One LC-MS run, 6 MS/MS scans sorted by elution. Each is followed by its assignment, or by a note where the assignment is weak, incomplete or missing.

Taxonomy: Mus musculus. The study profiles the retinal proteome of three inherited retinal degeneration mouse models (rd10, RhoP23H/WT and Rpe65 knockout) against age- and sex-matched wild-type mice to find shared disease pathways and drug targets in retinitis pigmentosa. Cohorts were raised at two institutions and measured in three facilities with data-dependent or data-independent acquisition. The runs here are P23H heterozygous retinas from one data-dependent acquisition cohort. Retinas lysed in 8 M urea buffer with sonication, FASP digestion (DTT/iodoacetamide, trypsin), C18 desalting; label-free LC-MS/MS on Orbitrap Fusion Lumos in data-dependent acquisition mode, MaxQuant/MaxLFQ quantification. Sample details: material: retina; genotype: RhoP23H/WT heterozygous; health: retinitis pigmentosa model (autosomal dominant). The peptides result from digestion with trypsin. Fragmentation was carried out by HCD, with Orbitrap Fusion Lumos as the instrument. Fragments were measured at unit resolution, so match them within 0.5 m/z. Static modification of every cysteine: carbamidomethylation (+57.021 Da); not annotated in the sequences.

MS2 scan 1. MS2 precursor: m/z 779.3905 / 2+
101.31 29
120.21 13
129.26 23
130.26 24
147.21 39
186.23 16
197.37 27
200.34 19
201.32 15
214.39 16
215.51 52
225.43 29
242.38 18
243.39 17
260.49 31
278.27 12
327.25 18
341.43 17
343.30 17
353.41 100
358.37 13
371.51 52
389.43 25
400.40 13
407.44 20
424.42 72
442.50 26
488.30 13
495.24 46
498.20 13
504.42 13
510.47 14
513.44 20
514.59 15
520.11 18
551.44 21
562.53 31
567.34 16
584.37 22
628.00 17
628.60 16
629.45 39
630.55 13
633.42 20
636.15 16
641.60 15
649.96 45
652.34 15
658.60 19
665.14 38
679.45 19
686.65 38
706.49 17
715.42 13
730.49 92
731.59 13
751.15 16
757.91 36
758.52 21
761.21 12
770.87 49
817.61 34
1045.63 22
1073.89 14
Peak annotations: 147.21 is y1, 389.43 is y3, 504.42 is y4, 633.42 is y5, 730.49 is y6, 817.61 is y7, 1045.63 is y9, 658.60 is y12++, 371.51 is b3, 442.50 is b4, 513.44 is b5, 129.26 is y1-H2O, 130.26 is y1-NH3, 225.43 is b2-H2O, 353.41 is b3-H2O, 424.42 is b4-H2O, 215.51 is a2, 343.30 is a3, 495.24 is y8++ or b5-H2O, 770.87 is precursor-H2O++, 731.59 is y6 isotope
Candidates:
1) ELQAAGK[+43.0058]SPEDLEK (good, 90%)
Chemical formula: C65H108N18O26
Neutral mass: 1556.766 Da

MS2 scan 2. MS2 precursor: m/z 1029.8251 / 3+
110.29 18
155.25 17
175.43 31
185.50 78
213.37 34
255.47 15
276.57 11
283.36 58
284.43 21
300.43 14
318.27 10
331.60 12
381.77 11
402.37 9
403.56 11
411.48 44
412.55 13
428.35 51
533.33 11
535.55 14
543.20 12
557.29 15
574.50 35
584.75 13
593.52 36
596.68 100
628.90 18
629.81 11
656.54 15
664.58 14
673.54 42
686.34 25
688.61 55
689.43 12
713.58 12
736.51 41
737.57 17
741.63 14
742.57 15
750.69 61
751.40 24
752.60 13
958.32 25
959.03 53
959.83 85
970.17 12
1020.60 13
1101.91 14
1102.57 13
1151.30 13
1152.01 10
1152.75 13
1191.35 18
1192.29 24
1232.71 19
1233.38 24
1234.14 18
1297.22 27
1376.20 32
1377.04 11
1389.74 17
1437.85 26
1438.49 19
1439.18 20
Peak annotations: 1192.29 is y11, 596.68 is y11++, 1101.91 is y20++, 1152.01 is y21++, 1233.38 is y22++, 1297.22 is y23++, 1389.74 is y25++, 1438.49 is y26++, 213.37 is b2, 574.50 is b10++, 1020.60 is y19++ or a9, 110.29 is Imm-H
Candidates:
1) VLPGQQYVYVLHANEPSPGEGDSN[+0.9840]CVTR (speculative, 35%)
2) VLPGQQYVYVLHAN[+0.9840]EPSPGEGDSNCVTR (speculative, 25%)
3) VLPGQQYVYVLHANEPSPGEGDSNCVTR selected as M+1 (speculative, 5%)
Neutral mass: 3086.453 Da

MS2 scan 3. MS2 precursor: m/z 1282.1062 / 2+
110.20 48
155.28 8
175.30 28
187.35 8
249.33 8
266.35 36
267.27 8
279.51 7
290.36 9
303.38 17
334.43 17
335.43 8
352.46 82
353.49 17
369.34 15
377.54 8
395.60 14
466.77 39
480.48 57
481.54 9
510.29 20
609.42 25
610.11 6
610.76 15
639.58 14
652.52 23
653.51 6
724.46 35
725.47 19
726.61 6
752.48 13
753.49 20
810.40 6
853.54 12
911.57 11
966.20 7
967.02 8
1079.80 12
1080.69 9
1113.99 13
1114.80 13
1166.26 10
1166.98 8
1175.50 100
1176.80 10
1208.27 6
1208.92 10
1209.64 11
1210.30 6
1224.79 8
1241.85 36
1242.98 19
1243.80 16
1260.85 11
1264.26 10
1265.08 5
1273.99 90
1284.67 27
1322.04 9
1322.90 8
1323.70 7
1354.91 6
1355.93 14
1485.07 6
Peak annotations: 175.30 is y1, 303.38 is y2, 652.52 is y4, 753.49 is y5, 810.40 is y6, 911.57 is y7, 1241.85 is y10, 1354.91 is y11, 352.46 is b3, 480.48 is b4, 609.42 is b5, 724.46 is b6, 853.54 is b7, 1079.80 is b9, 1224.79 is y10-NH3, 334.43 is b3-H2O, 187.35 is a2, 110.20 is Imm-H, 353.49 is b3 isotope, 481.54 is b4 isotope, 653.51 is y4 isotope, 725.47 is b6 isotope, 1080.69 is b9 isotope, 1242.98 is y10 isotope
Candidates:
1) TIHQEDELIEIQSDTGTWYQR selected as M+1 (fair, 70%)
2) TIHQEDELIEIQ[+0.9840]SDTGTWYQR (speculative, 15%)
The extra dalton could be deamidation or an isotope peak.
Source protein: Synaptic vesicle glycoprotein 2A (Sv2a, Q9JIS5)
Neutral mass: 2562.198 Da (M+1 peak)

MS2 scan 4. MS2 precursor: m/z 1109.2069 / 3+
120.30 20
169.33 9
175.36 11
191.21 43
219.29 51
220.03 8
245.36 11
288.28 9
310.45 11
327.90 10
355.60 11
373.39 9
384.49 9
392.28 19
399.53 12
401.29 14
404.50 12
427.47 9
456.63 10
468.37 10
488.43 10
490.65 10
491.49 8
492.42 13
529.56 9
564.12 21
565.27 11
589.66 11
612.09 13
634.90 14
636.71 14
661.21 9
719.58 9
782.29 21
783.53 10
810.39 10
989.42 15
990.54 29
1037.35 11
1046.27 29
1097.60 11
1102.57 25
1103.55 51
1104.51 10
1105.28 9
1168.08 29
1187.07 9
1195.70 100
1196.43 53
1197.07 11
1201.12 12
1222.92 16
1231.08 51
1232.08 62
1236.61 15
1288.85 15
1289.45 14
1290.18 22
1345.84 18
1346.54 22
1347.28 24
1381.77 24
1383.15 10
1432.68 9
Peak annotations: 175.36 is y1, 401.29 is y3, 492.42 is y9++, 612.09 is y12++, 1046.27 is y19++, 1195.70 is y22++, 1231.08 is y23++, 1288.85 is y24++, 1346.54 is y25++, 1381.77 is y26++, 1432.68 is y27++, 219.29 is b2, 191.21 is a2, 1222.92 is y12 or b23++, 1103.55 is precursor-H2O+++, 120.30 is Imm-F
Candidates:
1) AFEDTADDAGELIEERPPFPAATAPLAQ[+0.9840]PER (tentative, 50%)
Neutral mass: 3324.599 Da

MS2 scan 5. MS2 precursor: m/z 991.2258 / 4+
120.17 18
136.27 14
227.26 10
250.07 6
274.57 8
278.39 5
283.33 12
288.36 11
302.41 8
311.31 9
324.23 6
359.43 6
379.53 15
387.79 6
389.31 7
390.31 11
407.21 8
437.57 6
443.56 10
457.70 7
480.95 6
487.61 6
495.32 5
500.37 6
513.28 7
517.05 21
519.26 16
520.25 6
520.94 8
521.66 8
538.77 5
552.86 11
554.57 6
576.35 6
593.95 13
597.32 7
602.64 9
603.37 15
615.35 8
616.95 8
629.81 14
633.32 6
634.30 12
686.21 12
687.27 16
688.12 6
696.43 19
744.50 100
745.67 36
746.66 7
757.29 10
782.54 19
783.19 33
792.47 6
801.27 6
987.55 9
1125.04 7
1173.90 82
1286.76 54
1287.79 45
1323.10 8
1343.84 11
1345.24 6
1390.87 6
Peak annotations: 324.23 is y5++, 744.50 is y6, 782.54 is y20+++, 1343.84 is y23++, 500.37 is b4, 615.35 is b5, 686.21 is b6, 757.29 is b7, 379.53 is b7++, 443.56 is b8++, 517.05 is b9++, 602.64 is b11++, 1390.87 is b13, 597.32 is b5-H2O, 120.17 is Imm-F, 136.27 is Imm-Y, 745.67 is y6 isotope
Candidates:
1) KEIEDAAQFATADPEPPLEELGYHIYSSDPPFEVR selected as M+1 (speculative, 15%)
2) KEIEDAAQ[+0.9840]FATADPEPPLEELGYHIYSSDPPFEVR (speculative, 5%)
3) KEIEDAAQFATADPEPPLEELGYHIYSSDPPFEVR[+0.9840] (speculative, 5%)
Neutral mass: 3960.874 Da (M+1 peak)

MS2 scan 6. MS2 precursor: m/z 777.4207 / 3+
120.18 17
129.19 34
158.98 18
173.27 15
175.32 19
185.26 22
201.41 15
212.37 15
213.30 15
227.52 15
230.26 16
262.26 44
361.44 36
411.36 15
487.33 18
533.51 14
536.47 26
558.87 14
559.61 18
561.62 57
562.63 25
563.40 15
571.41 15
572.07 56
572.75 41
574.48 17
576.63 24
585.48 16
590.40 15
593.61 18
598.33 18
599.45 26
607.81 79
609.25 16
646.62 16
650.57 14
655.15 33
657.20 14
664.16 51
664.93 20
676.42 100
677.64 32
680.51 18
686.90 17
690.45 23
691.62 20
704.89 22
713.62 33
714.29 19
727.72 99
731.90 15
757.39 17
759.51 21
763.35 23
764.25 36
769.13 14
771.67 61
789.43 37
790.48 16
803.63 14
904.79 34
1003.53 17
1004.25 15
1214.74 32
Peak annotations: 175.32 is y1, 262.26 is y2, 361.44 is y3, 561.62 is y5, 676.42 is y6, 789.43 is y7, 904.79 is y8, 1003.53 is y9, 558.87 is y10++, 686.90 is y13++, 764.25 is y15++, 230.26 is b2, 690.45 is b6, 803.63 is b7, 536.47 is b10++, 572.07 is b11++, 607.81 is b12++, 664.16 is b13++, 713.62 is b14++, 213.30 is b2-NH3, 655.15 is b13-H2O++, 120.18 is Imm-F, 562.63 is y5 isotope, 790.48 is y7 isotope
Candidates:
1) KTPESFLGPNAALVDLDSLVSR selected as M+1 (good, 90%)
Chemical formula: C103H169N27O34
Neutral mass: 2329.240 Da (M+1 peak)